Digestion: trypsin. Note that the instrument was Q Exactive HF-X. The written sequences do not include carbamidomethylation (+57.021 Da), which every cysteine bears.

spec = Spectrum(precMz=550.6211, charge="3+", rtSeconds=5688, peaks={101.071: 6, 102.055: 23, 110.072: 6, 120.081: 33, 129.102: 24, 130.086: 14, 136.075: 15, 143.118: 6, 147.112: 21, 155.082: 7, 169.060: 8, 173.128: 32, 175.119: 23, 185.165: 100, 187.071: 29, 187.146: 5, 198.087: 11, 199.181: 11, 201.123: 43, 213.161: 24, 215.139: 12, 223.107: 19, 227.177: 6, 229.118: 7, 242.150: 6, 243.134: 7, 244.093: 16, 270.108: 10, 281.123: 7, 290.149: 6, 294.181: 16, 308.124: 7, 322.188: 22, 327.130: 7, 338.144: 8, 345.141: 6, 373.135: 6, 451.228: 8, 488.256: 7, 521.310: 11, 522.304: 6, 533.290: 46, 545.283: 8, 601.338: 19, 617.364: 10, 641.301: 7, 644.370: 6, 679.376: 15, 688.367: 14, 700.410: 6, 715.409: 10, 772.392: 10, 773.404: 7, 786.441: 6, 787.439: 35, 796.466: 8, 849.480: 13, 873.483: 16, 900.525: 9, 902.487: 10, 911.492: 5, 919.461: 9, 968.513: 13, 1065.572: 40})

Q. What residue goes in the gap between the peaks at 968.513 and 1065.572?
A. Observed 97.059, residue mass 97.053, matched to proline (P).

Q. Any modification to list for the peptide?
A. No modification to report.

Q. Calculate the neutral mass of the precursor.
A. The value is 1648.841 Da, the product of (m/z − 1.00728) and 3.

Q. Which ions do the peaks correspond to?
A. 147.112 y1, 294.181 y2, 521.310 y4, 796.466 y6, 911.492 y7, 968.513 y8, 1065.572 y9, 533.290 y9²⁺, 213.161 b2, 129.102 y1-H2O, 130.086 y1-NH3, 185.165 a2, 244.093 int(EGG), 270.108 int(PGD), 373.135 int(EGGE), 102.055 immonium E, 120.081 immonium F

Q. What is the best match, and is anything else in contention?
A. VIEGGEPGDFKNLFK
P(correct): 99%
Runners-up: nothing close
Probable co-eluting peptide: SLISVLQQGR/2 at m/z 550.83, with 175.119 y1, 201.123 b2, 488.256 y4, 601.338 y5, 700.410 y6, 787.439 y7, 900.525 y8